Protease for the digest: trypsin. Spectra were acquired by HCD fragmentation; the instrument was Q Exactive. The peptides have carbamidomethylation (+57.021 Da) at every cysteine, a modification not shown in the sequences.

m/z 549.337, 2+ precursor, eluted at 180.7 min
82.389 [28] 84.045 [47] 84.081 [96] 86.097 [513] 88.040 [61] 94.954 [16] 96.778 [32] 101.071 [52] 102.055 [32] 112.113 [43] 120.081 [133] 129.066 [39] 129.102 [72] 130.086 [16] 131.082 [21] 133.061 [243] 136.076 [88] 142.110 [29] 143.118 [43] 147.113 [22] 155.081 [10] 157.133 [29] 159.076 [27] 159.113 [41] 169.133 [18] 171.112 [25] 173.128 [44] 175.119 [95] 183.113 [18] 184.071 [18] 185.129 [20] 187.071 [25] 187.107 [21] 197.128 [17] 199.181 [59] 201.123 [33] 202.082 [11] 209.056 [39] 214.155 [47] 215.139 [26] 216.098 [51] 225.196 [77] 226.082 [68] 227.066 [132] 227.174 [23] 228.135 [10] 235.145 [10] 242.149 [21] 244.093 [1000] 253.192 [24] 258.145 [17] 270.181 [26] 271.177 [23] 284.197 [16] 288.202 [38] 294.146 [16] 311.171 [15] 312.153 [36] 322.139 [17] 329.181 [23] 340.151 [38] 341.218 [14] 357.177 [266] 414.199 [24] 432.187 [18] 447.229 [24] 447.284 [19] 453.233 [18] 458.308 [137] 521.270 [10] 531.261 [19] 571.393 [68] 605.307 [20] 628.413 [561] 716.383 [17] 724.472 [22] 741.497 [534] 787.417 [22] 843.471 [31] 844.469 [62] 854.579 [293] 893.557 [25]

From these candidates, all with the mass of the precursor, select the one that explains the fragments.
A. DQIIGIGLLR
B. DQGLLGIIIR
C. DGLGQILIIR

Choose A, DQIIGIGLLR. Ion types: b and y; matched: 9 for A, 6 for B and 2 for C.

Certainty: 99%
Peak assignments: imm Q-NH3 84.045, imm L/I 86.097, a1 88.040, imm Q 101.071, int IG-CO 143.118, int IG 171.112, y1 175.119, int II-CO 199.181, int QI-CO 214.155, a2 216.098, b2-H2O 226.082, b2-NH3 227.066, int II 227.174, int GIG 228.135, int QI 242.149, b2 244.093, y2-NH3 271.177, int IIG 284.197, y2 288.202, a3 329.181, b3-NH3 340.151, int IGIG 341.218, b3 357.177, b4-NH3 453.233, y4 458.308, y5 571.393, y6 628.413, y7-NH3 724.472, y7 741.497, y8 854.579